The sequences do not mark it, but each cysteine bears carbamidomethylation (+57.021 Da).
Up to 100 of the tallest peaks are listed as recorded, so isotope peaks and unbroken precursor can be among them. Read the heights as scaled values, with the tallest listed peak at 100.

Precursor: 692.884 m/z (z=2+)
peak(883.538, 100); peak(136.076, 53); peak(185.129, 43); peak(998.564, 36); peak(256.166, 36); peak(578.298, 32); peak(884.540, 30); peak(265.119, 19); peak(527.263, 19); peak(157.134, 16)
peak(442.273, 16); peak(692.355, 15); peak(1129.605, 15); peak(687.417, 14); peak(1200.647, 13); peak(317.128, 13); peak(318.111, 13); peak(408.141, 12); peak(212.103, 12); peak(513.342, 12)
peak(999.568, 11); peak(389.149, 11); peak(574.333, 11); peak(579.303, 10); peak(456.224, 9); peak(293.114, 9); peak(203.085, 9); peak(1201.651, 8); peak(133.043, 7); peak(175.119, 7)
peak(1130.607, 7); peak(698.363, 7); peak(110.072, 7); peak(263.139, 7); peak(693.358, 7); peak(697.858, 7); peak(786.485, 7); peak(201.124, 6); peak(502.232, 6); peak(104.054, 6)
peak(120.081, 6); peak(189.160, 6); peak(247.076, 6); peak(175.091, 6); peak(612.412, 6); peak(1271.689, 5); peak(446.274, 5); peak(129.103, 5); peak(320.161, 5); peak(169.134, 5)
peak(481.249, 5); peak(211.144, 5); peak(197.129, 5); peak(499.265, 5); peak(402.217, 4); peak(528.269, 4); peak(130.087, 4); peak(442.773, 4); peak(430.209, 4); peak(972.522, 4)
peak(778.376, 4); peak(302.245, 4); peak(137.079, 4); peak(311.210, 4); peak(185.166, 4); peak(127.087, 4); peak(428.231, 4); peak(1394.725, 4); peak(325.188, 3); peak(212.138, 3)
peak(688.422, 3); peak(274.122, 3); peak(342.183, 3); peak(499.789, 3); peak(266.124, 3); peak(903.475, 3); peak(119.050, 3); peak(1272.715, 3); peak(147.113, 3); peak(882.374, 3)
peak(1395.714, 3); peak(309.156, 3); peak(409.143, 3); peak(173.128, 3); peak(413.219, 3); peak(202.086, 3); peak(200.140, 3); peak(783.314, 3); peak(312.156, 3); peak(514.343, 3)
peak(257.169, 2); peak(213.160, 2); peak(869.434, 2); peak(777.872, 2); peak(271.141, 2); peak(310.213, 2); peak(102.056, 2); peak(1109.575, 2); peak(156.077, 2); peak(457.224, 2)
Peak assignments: 883.538 y8; 185.129 b2; 998.564 y9; 256.166 b3; 884.540 y8 M+1; 157.134 a2; 442.273 y8++; 1129.605 y10; 687.417 y6; 1200.647 y11; 318.111 int. AMD; 999.568 y9 M+1; 389.149 int. AAMD; 574.333 y5; 203.085 int. AM; 1201.651 y11 M+1; 175.119 y1; 1130.607 y10 M+1; 786.485 y7; 502.232 b5; 104.054 imm M; 247.076 int. MD; 175.091 int. AM-CO; 1271.689 y12; 446.274 y4; 169.134 int. PV-CO; 197.129 int. PV; 442.773 y8++ M+1; 185.166 int. VI-CO; 688.422 y6 M+1; 274.122 int. AAM; 499.789 y9++; 312.156 int. DPV; 257.169 b3 M+1; 213.160 int. VI; 310.213 int. PVI
Best candidate: IAAMDPVIQSALR [0.99]
Molecular formula: C60H105N17O18S | Bonds covered: 10 of 12 | Order taken from the database: S10-L12

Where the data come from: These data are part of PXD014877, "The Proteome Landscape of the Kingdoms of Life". Conditions of this sample: organism: Gallus gallus; fraction: high-pH fraction 7. The peptides come from proteins digested with trypsin. The mass spectrometer used was Q Exactive, with HCD as the fragmentation method.